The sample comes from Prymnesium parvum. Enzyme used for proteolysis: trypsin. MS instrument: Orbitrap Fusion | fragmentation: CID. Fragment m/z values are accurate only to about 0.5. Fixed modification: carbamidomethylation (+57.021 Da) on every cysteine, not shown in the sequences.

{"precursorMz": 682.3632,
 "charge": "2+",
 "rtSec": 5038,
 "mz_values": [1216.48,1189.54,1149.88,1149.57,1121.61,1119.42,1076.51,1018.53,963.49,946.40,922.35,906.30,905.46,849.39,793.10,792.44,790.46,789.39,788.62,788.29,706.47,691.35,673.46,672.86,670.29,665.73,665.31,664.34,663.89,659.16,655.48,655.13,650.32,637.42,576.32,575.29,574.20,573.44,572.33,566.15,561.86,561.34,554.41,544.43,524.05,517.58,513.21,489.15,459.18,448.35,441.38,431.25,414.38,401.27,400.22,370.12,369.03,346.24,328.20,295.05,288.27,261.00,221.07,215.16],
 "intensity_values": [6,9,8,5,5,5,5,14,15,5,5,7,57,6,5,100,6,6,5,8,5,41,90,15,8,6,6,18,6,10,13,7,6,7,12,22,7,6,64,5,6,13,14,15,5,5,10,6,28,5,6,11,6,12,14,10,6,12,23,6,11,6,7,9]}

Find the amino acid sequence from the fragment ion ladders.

A neutral mass of 1362.712 Da follows from the precursor at m/z 682.3632 with charge 2+.

y series from the C-terminal end, starting value H2O + H+ (19.018):
y2 288.27: +269.25 = a mass that would fit L/I + R
y4 489.15: +200.88 = a mass that would fit N + S
y5 576.32: +87.17 = S
y6 691.35: +115.03 = D
y7 792.44: +101.09 = T
y8 905.46: +113.02 = L/I
y9 1018.53: +113.07 = L/I
y10 1149.57: +131.04 = M
End of the y ladder to MH+: 214.15 = a mass that would fit D + V, or L/I + T

Series: b; read from: N-terminus; start: a proton (1.007):
b2 215.16: +214.15 = a mass that would fit D + V, or L/I + T
b3 346.24: +131.08 = M
b4 459.18: +112.94 = L/I
b5 572.33: +113.15 = L/I
b7 788.29: +215.96 = a mass that would fit D + T, or E + S
b(n) 1076.51: +288.22 = a mass that would fit C(+57.02) + K/Q
b(n) 1189.54: +113.03 = L/I
End of the b ladder to MH+ - H2O: 156.17 = R

Sequence with mass gaps: [gap 214.15]MLLTDS[gap 200.88]LR. Mass does not tell L from I, so L stands for either.

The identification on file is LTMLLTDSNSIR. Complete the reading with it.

214.15 Da is LT, whose residues add up to 214.132.
200.88 Da is NS, whose residues add up to 201.075.
The peptide's calculated mass is 1362.718 Da.

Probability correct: 99%
Fragment annotation: b2 215.16 | y2 288.27 | b3-H2O 328.20 | b3 346.24 | a4 431.25 | b4-H2O 441.38 | b4 459.18 | y4 489.15 | a5 544.43 | b5-H2O 554.41 | b5 572.33 | b5 isotope 573.44 | y10²⁺ 575.29 | y5 576.32 | b6-H2O 655.48 | parent-H2O²⁺ 673.46 | y6 691.35 | b7 788.29 | y7 792.44 | y8 905.46 | y8 isotope 906.30 | y9 1018.53 | b10 1076.51 | y10 1149.57 | b11 1189.54